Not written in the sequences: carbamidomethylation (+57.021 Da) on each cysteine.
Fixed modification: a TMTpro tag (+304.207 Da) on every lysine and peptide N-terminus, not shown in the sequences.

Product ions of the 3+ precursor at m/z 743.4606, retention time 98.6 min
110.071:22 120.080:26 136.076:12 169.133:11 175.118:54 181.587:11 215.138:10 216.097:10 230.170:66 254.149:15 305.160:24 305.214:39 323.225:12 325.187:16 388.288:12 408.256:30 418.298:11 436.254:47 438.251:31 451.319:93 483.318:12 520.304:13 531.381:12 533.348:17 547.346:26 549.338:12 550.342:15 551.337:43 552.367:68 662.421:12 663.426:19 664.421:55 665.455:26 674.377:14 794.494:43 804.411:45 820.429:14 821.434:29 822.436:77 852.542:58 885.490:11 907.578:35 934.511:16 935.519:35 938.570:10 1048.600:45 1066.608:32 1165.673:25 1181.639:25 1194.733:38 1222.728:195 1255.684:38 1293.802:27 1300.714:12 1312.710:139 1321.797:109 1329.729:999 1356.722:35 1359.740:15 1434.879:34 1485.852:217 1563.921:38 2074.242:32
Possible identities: {"KDLQEVIELTK": "very strong"}
Mods: only the fixed ones
Theoretical neutral mass: 2227.3609 Da
From protein: Survival of motor neuron-related-splicing factor 30 (Smndc1, Q8BGT7)
Protein's organism: Mus musculus
Precursor neutral mass: 2227.360 Da
Residues the ladder does not order: K1-D2
Fragment matches:
tag ion	305.214
y1	451.319
b3^2+	483.318
b4^2+	547.346
y2	552.367
y3	665.455
y4	794.494
b2	852.542
y5	907.578
a5	1194.733
b5	1222.728
a6	1293.802
b6	1321.797
b7	1434.879
b8	1563.921

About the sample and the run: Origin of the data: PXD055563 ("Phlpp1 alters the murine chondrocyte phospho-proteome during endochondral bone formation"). Sample source (organism): Mus musculus. Recorded for this sample: material: chondrocytes; extract: total protein (unenriched); fraction: 09. The proteins underwent trypsin digestion. These spectra were measured on Orbitrap Fusion Lumos.